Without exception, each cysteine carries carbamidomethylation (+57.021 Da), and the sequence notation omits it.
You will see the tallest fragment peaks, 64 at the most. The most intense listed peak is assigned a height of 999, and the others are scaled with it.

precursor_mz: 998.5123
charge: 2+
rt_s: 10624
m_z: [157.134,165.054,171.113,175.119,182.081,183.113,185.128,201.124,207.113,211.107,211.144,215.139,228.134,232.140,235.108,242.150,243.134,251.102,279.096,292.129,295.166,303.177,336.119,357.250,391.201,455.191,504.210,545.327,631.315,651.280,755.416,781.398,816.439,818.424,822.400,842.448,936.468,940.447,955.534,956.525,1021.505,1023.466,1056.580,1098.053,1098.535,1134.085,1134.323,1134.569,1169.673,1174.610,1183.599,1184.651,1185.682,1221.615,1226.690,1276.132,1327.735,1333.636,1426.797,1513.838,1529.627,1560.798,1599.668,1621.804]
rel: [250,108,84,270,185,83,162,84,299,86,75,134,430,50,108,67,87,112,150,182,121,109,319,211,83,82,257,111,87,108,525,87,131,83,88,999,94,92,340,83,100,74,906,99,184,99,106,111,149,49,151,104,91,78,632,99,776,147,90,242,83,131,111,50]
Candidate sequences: {"DYGFSVTGITISPQQVQR": "very high, 99%"}
Mods: none | Chemical formula: C88H138N24O29 | Theoretical neutral mass: 1995.0062 Da | Error: +1.9 ppm | Backbone bonds with an ion: 13 of 17 | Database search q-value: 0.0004 | Measured neutral mass: 1995.010 Da
Marked peaks: 171.113 internal GI | 175.119 y1 | 183.113 internal VT-H2O | 201.124 internal VT | 207.113 internal FS-CO | 215.139 internal IT | 228.134 internal QV | 235.108 internal FS | 251.102 a2 | 279.096 b2 | 292.129 internal GFS | 303.177 y2 | 336.119 b3 | 391.201 internal GFSV | 455.191 internal YGFS | 651.280 b6-H2O | 755.416 y6 | 842.448 y7 | 940.447 b9 | 955.534 y8 | 1023.466 b10-H2O | 1056.580 y9 | 1169.673 y10 | 1226.690 y11 | 1327.735 y12 | 1426.797 y13 | 1513.838 y14

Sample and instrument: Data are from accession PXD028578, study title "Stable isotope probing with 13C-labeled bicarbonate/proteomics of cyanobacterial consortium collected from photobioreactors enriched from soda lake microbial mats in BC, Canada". Sampled organism(s): Phormidium sp. OSCR. Experimental condition: material: cell pellet; treatment: 13C-bicarbonate (2% 13C); setting: stirred photobioreactor, 16:8 h light:dark. Digestion was done with trypsin. Instrument = Q Exactive; fragmentation = HCD.